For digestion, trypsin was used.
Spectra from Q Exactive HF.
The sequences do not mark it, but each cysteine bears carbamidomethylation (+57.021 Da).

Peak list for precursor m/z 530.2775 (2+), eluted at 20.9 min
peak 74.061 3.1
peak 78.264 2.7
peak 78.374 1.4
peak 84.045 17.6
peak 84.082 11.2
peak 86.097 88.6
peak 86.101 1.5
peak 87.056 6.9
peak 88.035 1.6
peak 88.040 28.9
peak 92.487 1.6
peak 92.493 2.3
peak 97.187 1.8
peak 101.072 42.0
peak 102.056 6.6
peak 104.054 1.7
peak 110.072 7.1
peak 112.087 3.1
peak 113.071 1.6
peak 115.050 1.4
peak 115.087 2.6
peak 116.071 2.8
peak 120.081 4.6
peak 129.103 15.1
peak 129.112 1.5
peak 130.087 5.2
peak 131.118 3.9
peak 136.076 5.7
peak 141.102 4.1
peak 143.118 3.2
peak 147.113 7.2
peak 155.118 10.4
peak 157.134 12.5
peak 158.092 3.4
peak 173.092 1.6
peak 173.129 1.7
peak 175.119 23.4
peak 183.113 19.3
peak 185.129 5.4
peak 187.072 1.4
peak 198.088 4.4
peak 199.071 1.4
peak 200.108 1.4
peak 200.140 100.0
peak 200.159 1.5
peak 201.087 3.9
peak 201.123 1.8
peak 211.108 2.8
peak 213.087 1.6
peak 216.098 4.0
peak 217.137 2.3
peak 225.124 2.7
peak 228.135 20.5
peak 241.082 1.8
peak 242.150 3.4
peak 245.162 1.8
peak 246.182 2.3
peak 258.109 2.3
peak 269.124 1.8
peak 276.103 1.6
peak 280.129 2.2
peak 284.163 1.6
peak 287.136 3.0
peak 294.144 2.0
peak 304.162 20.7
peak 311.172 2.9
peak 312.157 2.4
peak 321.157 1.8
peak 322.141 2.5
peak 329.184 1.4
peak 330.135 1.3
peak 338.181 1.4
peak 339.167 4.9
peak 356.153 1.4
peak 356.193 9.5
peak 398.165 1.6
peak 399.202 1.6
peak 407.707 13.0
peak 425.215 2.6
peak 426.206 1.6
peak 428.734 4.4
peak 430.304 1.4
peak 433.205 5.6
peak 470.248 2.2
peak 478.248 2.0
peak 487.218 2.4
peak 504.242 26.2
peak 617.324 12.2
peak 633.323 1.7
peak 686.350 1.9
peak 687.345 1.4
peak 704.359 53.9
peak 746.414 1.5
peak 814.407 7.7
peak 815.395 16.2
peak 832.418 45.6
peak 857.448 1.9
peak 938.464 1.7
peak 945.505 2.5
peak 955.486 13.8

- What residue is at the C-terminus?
  It is arginine (R).

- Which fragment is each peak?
  y1 +R at 175.119, y2 +E at 304.162, y3 +E at 433.205, y4 +A at 504.242, y5 +I at 617.324, y6 +S at 704.359, y7 +Q at 832.418, y8 +L at 945.505, b2 +NL at 228.135, b3 +Q at 356.193, y1-NH3 at 158.092, y2-NH3 at 287.136, y4-NH3 at 487.218, y6-H2O at 686.350, y7-H2O at 814.407, y7-NH3 at 815.395, y7-H2O++ at 407.707, b2-NH3 at 211.108, b3-H2O at 338.181, b3-NH3 at 339.167, b4-H2O at 425.215, a1 at 87.056, a2 at 200.140, internal-IA-CO at 157.134, internal-AE-CO at 173.092, internal-SI-CO at 173.129, internal-SI-H2O at 183.113, internal-IA at 185.129, internal-QS-H2O at 198.088, internal-AE at 201.087, internal-SI at 201.123, internal-QS at 216.098, internal-LQ at 242.150, internal-LQS-H2O at 311.172, internal-LQS at 329.184, imm E-H2O at 84.045, imm L/I at 86.097, imm Q at 101.072, imm E at 102.056, imm R-NH3 at 112.087, imm R at 129.112

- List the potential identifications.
  NLQSIAEER
Est. probability: 0.99

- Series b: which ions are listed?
  b2 and b3.

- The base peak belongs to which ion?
  What appears at m/z 200.140 is a2, namely the first 2 residues (NL), charge 1+, minus CO.

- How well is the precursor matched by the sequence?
  Error in ppm: +4.5 (calculated m/z 530.2751).